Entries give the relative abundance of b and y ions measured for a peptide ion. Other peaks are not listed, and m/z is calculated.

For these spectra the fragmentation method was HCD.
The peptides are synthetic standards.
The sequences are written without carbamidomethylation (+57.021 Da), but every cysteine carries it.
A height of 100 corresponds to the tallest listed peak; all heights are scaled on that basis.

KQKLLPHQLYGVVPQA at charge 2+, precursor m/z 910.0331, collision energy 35
BEGIN PEAKS
- [218.114,15] y2
- [257.161,4] b2
- [315.166,100] y3
- [385.256,2] b3
- [414.235,7] y4
- [487.301,6] b8++
- [498.340,3] b4
- [543.843,4] b9++
- [611.424,11] b5
- [625.374,2] b10++
- [653.885,9] b11++
- [703.419,8] b12++
- [708.477,2] b6
- [752.954,3] b13++
- [845.536,3] b7
- [865.509,1] b15++
- [973.594,4] b8
- [1086.678,4] b9
- [1249.742,2] b10
- [1306.763,2] b11
- [1405.831,5] b12
- [1504.900,4] b13
END PEAKS

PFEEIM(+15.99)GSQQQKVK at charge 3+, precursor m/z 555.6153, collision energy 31
BEGIN PEAKS
- [147.113,59] y1
- [245.128,47] b2
- [246.181,13] y2
- [374.171,33] b3
- [502.335,15] y4
- [503.214,40] b4
- [581.816,20] y10++
- [616.298,27] b5
- [646.337,29] y11++
- [710.859,88] y12++
- [763.333,16] b6
- [784.393,100] y13++
- [902.505,41] y8
- [1049.541,19] y9
END PEAKS

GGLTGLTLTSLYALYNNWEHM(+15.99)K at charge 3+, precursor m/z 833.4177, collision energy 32
BEGIN PEAKS
- [147.113,8] y1
- [228.134,78] b3
- [294.148,36] y2
- [329.182,78] b4
- [386.203,33] b5
- [431.207,51] y3
- [499.287,22] b6
- [560.250,27] y4
- [569.243,7] y8++
- [600.335,12] b7
- [625.785,5] y9++
- [713.419,5] b8
- [742.835,24] y11++
- [746.329,20] y5
- [799.377,12] y12++
- [842.893,18] y13++
- [860.372,24] y6
- [893.417,46] y14++
- [949.959,15] y15++
- [974.415,56] y7
- [1000.483,31] y16++
- [1085.536,15] y18++
- [1136.059,7] y19++
- [1137.478,100] y8
- [1250.562,56] y9
- [1321.599,72] y10
- [1484.663,61] y11
- [1597.747,12] y12
- [1684.779,14] y13
- [1785.827,16] y14
END PEAKS

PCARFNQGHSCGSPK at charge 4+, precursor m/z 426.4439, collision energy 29
BEGIN PEAKS
- [147.113,10] y1
- [244.166,14] y2
- [258.091,5] b2
- [318.145,3] y6++
- [356.831,9] b9+++
- [385.842,5] b10+++
- [386.674,4] y7++
- [388.219,9] y4
- [437.703,3] b7++
- [439.185,6] b11+++
- [458.193,7] b12+++
- [466.214,6] b8++
- [482.562,23] y13+++
- [487.203,22] b13+++
- [534.743,13] b9++
- [535.905,100] y14+++
- [536.235,56] y10++
- [548.250,9] y5
- [635.282,21] y6
- [686.785,6] b12++
- [730.301,13] b13++
- [931.420,4] b8
END PEAKS

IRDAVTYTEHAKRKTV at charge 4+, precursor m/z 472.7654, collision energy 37
BEGIN PEAKS
- [110.071,18] imm. H
- [118.086,3] y1
- [193.113,5] b3++
- [219.134,3] y2
- [228.632,3] b4++
- [270.192,6] b2
- [328.690,6] b6++
- [347.229,3] y3
- [351.735,1] y6++
- [357.209,1] y9+++
- [385.219,46] b3
- [420.264,39] y7++
- [456.257,100] b4
- [484.785,10] y8++
- [503.330,6] y4
- [535.309,40] y9++
- [540.290,4] y14+++
- [555.325,43] b5
- [557.309,3] b14+++
- [616.841,38] y10++
- [631.425,18] y5
- [656.373,10] b6
- [667.365,31] y11++
- [702.462,36] y6
- [819.436,2] b7
- [839.521,21] y7
- [968.564,8] y8
- [1069.611,7] y9
END PEAKS

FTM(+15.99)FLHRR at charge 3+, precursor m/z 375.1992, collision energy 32
BEGIN PEAKS
- [175.119,100] y1
- [234.643,14] y3++
- [249.123,8] b2
- [291.185,22] y4++
- [331.220,8] y2
- [364.719,77] y5++
- [396.159,7] b3
- [438.237,49] y6++
- [468.279,17] y3
- [488.761,76] y7++
- [581.363,8] y4
- [728.431,6] y5
END PEAKS

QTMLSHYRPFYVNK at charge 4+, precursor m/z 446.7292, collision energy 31
BEGIN PEAKS
- [147.113,78] y1
- [261.156,63] y2
- [360.224,19] y3
- [408.549,64] y9+++
- [437.560,54] y10+++
- [462.259,8] y7++
- [475.254,70] y11+++
- [518.934,31] y12+++
- [523.287,7] y4
- [543.790,90] y8++
- [612.320,60] y9++
- [655.836,100] y10++
- [712.378,61] y11++
- [767.409,9] y6
- [777.898,6] y12++
- [1086.573,6] y8
END PEAKS

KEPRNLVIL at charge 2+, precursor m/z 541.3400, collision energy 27
BEGIN PEAKS
- [132.102,9] y1
- [245.186,36] y2
- [258.145,8] b2
- [313.174,1] b5++
- [344.254,1] y3
- [355.198,1] b3
- [369.716,10] b6++
- [412.771,3] y7++
- [419.251,88] b7++
- [475.793,100] b8++
- [511.299,1] b4
- [625.342,2] b5
- [727.482,1] y6
- [738.426,9] b6
- [824.535,63] y7
- [837.494,68] b7
- [950.578,13] b8
- [953.578,12] y8
END PEAKS

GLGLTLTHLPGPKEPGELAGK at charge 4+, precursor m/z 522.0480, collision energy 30
BEGIN PEAKS
- [147.113,8] y1
- [171.113,29] b2
- [204.134,9] y2
- [228.134,14] b3
- [275.171,7] y3
- [336.190,9] y7++
- [341.218,2] b4
- [388.255,4] y4
- [393.884,2] y12+++
- [477.265,5] y14+++
- [510.947,8] y15+++
- [513.285,5] y10++
- [541.796,3] y11++
- [548.642,11] y16+++
- [574.320,2] y6
- [582.325,45] y17+++
- [590.322,37] y12++
- [620.019,8] y18+++
- [628.019,2] b19+++
- [639.026,100] y19+++
- [646.864,15] y13++
- [671.372,24] y7
- [715.394,15] y14++
- [765.917,38] y15++
- [800.415,6] y8
- [822.459,17] y16++
- [872.983,22] y17++
- [928.510,2] y9
- [1179.637,15] y12
END PEAKS